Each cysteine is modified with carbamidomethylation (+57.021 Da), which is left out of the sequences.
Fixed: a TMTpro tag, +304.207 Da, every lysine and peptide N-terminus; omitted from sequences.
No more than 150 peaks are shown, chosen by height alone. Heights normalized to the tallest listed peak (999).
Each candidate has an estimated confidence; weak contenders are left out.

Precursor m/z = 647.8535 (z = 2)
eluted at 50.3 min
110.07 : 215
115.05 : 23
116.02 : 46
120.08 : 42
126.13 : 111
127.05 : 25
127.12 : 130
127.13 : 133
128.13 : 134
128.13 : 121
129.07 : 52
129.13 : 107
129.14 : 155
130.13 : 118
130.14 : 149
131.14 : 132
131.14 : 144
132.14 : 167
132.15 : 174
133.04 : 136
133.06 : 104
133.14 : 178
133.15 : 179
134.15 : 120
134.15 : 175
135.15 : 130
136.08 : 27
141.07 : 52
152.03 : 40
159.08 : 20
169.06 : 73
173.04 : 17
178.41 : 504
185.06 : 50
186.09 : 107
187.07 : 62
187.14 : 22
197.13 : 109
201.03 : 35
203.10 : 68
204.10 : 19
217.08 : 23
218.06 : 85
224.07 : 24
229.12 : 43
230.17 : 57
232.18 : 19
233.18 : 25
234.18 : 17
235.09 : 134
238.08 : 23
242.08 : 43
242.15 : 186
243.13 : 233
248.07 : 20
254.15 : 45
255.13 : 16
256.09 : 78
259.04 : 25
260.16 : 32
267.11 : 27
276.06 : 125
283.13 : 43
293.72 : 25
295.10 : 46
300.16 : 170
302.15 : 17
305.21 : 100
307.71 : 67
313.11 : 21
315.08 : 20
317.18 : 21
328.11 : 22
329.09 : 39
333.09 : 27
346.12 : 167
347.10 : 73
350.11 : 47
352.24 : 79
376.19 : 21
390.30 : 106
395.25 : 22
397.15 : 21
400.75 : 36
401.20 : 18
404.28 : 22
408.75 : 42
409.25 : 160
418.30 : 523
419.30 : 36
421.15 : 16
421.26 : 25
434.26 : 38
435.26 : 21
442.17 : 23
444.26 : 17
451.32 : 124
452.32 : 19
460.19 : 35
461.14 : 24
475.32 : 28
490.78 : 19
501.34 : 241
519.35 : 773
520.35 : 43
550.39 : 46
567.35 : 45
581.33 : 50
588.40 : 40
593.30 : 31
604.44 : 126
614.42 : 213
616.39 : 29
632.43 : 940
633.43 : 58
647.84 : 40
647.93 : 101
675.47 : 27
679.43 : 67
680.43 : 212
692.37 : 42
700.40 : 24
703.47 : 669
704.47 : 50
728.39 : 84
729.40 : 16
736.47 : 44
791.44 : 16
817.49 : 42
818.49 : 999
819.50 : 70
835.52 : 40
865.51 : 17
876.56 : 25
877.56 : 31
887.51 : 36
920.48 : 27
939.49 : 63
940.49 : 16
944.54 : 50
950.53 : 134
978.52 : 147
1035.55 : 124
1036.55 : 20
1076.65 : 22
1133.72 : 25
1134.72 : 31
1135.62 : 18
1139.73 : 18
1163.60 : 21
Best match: ITIADCGQL (99%)
Modified residues: only the fixed ones; Elemental formula: C49[13C]7H96N12[15N]2O18S; Calculated monoisotopic mass: 1293.6923 Da; Mass error: +0.1 ppm; Share of listed intensity explained: 68%; Backbone bonds with an ion: 8 of 8; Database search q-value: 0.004; Protein: Peptidyl-prolyl cis-trans isomerase A (PPIA, P62937); Position in protein: 156-164; Species: Homo sapiens; Measured neutral mass: 1293.692 Da; Cleavage: one end was not made by the enzyme
Assigned peaks:
  126.13 reporter ion
  127.12 reporter ion
  127.13 reporter ion
  128.13 reporter ion
  128.13 reporter ion
  129.13 reporter ion
  129.14 reporter ion
  130.13 reporter ion
  130.14 reporter ion
  131.14 reporter ion
  131.14 reporter ion
  132.14 reporter ion
  132.15 reporter ion
  133.04 imm. C(cam)
  133.14 reporter ion
  133.15 reporter ion
  134.15 reporter ion
  134.15 reporter ion
  135.15 reporter ion
  159.08 AD-CO internal
  186.09 GQ internal
  187.07 AD internal
  218.06 CG internal
  242.15 y2-H2O
  243.13 y2-NH3
  248.07 DC-CO internal
  260.16 y2
  276.06 DC internal
  300.16 y3-NH3
  305.21 intact tag
  317.18 y3
  333.09 DCG internal
  346.12 CGQ internal
  347.10 ADC internal
  390.30 a1
  401.20 TIAD internal
  418.30 b1
  419.30 b1 13C
  460.19 y4-NH3
  461.14 DCGQ internal
  501.34 b2-H2O
  519.35 b2
  520.35 b2 13C
  604.44 a3
  614.42 b3-H2O
  632.43 b3
  633.43 b3 13C
  675.47 a4
  703.47 b4
  704.47 b4 13C
  818.49 b5
  819.50 b5 13C
  950.53 a6
  978.52 b6
  1035.55 b7
  1036.55 b7 13C
  1135.62 a8
  1163.60 b8

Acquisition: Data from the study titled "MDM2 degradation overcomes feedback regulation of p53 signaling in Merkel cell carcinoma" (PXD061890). The material is from Homo sapiens. The enzyme used for digestion was trypsin. Measured on Orbitrap Fusion Lumos (HCD).